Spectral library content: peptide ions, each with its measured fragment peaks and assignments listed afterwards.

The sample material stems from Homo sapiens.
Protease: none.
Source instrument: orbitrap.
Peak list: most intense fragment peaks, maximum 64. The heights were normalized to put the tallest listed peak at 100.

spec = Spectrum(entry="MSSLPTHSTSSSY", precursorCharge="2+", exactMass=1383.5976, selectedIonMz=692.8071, data=[(104.053,39,"immonium M"),(110.072,9,"immonium H"),(136.076,25,"immonium Y"),(146.064,16),(165.054,15),(173.129,11),(175.071,8,"int SS"),(182.081,50,"y1"),(191.084,31,"a2"),(201.070,6,"b2-H2O"),(218.355,6),(219.080,24,"b2"),(223.107,8),(251.103,4,"y2-H2O"),(269.113,33,"y2"),(270.090,13),(270.145,4),(288.101,60,"b3-H2O"),(306.111,18,"b3"),(320.119,3),(336.169,5,"int PTH"),(354.140,4),(373.191,10),(391.200,11),(401.185,6,"b4-H2O"),(423.198,12,"int PTHS"),(488.227,3),(493.018,3),(506.237,9,"b10-H2O++"),(513.268,5),(524.247,5,"int PTHST"),(570.315,3),(593.266,7,"b12-H2O++"),(611.276,15,"int PTHSTS"),(662.283,6),(664.392,17),(680.299,8),(698.307,8),(749.325,4),(750.306,4,"y7-H2O"),(754.360,4,"b7"),(767.331,13),(768.320,16,"y7"),(775.382,3),(785.342,12),(811.397,4),(862.405,5),(880.417,3),(898.432,4),(924.423,4,"b9-H2O"),(930.397,12),(948.399,15,"y9-H2O"),(949.426,10),(966.417,100,"y9"),(1011.443,3,"b10-H2O"),(1029.475,3,"b10"),(1079.486,5,"y10"),(1080.478,11),(1098.494,5,"b11-H2O"),(1116.505,4,"b11"),(1138.615,50),(1166.521,11,"y11"),(1185.508,7,"b12-H2O"),(1253.571,12,"y12")])
Probability correct: 99%